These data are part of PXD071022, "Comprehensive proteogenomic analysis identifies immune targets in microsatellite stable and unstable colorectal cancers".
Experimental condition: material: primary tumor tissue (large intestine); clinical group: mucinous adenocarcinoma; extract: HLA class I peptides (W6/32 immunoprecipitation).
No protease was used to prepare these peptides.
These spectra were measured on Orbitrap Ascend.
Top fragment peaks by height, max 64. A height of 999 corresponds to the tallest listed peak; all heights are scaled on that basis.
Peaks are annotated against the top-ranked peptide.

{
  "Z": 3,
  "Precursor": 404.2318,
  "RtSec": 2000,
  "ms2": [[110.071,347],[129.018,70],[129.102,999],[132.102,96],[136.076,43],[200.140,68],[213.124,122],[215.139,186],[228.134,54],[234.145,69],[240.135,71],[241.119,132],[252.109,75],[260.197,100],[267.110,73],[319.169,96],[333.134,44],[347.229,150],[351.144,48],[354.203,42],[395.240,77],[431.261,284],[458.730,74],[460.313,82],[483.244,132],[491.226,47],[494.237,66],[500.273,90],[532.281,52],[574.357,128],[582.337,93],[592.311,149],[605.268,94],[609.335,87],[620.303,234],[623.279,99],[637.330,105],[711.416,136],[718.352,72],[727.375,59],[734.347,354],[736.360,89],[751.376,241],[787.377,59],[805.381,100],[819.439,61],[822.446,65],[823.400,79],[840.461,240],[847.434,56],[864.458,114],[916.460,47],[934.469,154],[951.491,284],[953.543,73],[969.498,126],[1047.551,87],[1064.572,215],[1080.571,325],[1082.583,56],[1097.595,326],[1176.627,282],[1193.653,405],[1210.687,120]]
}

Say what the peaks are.
y1 (132.10), y2 (260.20), y3 (347.23), y4 (460.31), y5 (574.36), y6 (711.42), y7 (840.46), y8 (953.54), y9 (1082.58), b4 (500.27), b5 (637.33), b5²⁺ (319.17), b6 (751.38), b7 (864.46), b8 (951.49), y7-H2O (822.45), y9-H2O (1064.57), b2-H2O (240.14), b2-NH3 (241.12), b3-NH3 (354.20), b4-NH3 (483.24), b5-NH3 (620.30), b6-NH3 (734.35), b7-NH3 (847.43), b8-NH3 (934.47), a5 (609.34), precursor (1210.69), int. NL-CO (200.14), int. NL (228.13), int. HN (252.11), int. EH (267.11), int. IEHN (494.24), imm H (110.07)

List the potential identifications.
1. KEIEHNLSKI - 0.99

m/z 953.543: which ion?
Peak at m/z 953.543, assigned y8: the last 8 residues (IEHNLSKI), charge 1+.

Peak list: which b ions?
b4, b5, b6, b7 and b8.